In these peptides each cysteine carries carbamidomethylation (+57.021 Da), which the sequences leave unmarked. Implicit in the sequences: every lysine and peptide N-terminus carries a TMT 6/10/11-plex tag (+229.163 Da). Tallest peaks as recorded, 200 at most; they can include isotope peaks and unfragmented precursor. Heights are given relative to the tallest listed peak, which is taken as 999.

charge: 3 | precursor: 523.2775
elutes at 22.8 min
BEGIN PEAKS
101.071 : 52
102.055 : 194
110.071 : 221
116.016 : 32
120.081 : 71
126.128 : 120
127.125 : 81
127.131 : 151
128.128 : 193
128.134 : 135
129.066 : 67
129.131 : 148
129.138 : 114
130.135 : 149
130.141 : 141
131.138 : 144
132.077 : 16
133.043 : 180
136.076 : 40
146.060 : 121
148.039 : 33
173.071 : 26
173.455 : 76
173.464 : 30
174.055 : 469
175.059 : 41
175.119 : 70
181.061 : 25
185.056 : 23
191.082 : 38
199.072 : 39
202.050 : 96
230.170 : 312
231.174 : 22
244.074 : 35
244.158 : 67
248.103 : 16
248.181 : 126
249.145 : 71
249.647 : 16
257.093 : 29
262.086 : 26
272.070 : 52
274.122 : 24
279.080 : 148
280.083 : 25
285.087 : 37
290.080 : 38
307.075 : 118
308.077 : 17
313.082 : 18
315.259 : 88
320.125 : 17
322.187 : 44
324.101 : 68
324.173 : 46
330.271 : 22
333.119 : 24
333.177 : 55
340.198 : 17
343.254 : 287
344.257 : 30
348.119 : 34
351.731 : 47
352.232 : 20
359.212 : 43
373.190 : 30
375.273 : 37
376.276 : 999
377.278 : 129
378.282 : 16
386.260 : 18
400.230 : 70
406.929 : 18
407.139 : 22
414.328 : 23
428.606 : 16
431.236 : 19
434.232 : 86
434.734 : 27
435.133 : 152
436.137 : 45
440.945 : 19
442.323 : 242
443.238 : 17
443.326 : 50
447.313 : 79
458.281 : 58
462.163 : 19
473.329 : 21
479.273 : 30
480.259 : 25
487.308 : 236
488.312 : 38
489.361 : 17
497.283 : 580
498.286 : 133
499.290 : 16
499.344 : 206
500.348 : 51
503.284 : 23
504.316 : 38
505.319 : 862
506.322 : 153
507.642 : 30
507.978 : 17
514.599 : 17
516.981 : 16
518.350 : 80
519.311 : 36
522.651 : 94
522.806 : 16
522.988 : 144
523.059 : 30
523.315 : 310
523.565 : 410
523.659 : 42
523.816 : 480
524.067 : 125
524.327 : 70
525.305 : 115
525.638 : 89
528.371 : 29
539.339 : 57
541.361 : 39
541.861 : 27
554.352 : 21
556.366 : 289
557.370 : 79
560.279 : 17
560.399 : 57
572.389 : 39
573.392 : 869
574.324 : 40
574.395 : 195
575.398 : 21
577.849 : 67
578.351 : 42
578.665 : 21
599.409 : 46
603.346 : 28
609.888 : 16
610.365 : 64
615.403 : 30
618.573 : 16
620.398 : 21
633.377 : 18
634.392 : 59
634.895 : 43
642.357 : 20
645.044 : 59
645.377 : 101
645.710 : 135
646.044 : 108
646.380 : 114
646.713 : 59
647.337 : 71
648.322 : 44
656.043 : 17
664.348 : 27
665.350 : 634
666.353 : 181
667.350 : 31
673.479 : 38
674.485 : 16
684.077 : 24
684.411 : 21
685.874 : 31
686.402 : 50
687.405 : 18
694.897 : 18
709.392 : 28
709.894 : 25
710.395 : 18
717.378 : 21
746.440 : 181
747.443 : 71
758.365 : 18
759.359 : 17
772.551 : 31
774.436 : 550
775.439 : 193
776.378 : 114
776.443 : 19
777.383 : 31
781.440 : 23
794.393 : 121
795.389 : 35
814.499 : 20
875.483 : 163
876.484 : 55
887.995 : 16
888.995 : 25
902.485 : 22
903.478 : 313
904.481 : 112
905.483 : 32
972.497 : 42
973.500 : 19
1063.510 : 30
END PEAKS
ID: IVGGW[Dioxidation]ECEK
How sure: 90%
Could also be: none
PTMs: dioxidation on W5
Calculated monoisotopic mass: 1566.8118 Da
Matched intensity: 50%
Measured neutral mass: 1566.811 Da
Order not shown by the fragments: none
Peak assignments: E immonium (102.055) | tag reporter (126.128) | tag reporter (127.125) | tag reporter (127.131) | tag reporter (128.128) | tag reporter (128.134) | tag reporter (129.131) | tag reporter (129.138) | tag reporter (130.135) | tag reporter (130.141) | tag reporter (131.138) | C(cam) immonium (133.043) | tag ion (230.170) | tag ion 13C (231.174) | y2-H2O(2+) (244.158) | internal-EC-CO (262.086) | internal-EC-H2O (272.070) | internal-EC (290.080) | a1 (315.259) | internal-W[Dioxidation]E-CO (320.125) | y3-H2O(2+) (324.173) | internal-GGW[Dioxidation] (333.119) | y3(2+) (333.177) | b1 (343.254) | b1 13C (344.257) | internal-W[Dioxidation]E (348.119) | y1 (376.276) | y1 13C (377.278) | y1 13C2 (378.282) | a2 (414.328) | b2 (442.323) | b2 13C (443.326) | internal-GGW[Dioxidation]E (462.163) | y2-H2O (487.308) | y2-H2O 13C (488.312) | b3 (499.344) | b3 13C (500.348) | y2 (505.319) | y2 13C (506.322) | a4 (528.371) | b4 (556.366) | b4 13C (557.370) | y3-H2O (647.337) | y3-NH3 (648.322) | y3 (665.350) | y3 13C (666.353) | y3 13C2 (667.350) | a5 (746.440) | a5 13C (747.443) | b5 (774.436) | b5 13C (775.439) | y4-H2O (776.378) | b5 13C2 (776.443) | y4-H2O 13C (777.383) | y4 (794.393) | a6 (875.483) | a6 13C (876.484) | b6 (903.478) | b6 13C (904.481) | b6 13C2 (905.483) | b7 (1063.510)

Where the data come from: Sample organism: Homo sapiens. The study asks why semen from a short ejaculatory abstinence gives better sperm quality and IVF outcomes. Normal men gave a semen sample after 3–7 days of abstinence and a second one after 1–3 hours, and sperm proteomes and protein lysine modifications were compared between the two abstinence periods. Experimental condition: material: sperm from semen; clinical group: normal. Digestion of the proteins employed trypsin. Which instrument and fragmentation? Orbitrap Fusion and HCD.